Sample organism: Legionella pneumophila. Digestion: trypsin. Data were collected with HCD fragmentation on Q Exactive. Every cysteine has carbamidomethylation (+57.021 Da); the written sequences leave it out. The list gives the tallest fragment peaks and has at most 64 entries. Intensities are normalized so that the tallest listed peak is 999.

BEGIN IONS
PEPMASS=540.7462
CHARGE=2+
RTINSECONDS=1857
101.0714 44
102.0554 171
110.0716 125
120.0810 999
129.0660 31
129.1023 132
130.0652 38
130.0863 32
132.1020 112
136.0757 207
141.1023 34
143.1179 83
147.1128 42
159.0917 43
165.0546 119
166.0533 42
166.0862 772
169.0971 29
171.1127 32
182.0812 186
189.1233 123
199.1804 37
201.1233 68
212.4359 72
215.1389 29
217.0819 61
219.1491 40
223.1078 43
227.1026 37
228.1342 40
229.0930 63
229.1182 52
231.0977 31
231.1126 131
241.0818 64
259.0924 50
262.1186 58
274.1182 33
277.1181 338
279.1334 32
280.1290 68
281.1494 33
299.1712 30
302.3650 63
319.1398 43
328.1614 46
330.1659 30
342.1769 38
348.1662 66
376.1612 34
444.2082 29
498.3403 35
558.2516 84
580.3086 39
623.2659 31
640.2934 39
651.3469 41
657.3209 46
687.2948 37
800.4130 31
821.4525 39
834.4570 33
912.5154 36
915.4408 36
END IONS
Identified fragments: 166.0862 [y1 +F]; 217.0819 [b2 +TD]; 330.1659 [b3 +L]; 444.2082 [b4 +N]; 558.2516 [b5 +N]; 657.3209 [b6 +V]; 277.1181 [y2-18]; 640.2934 [b6-17]; 201.1233 [internal DL-28]; 228.1342 [internal LN]; 229.0930 [internal NN]; 229.1182 [internal DL]; 231.0977 [internal EE-28]; 241.0818 [internal EE-18]; 259.0924 [internal EE]; 328.1614 [internal NNV]; 342.1769 [internal LNN]; 102.0554 [imm(E)]; 120.0810 [imm(F)]
Best candidate: TDLNNVEEF [0.99]
Modified residues: none; Error: +0.7 ppm; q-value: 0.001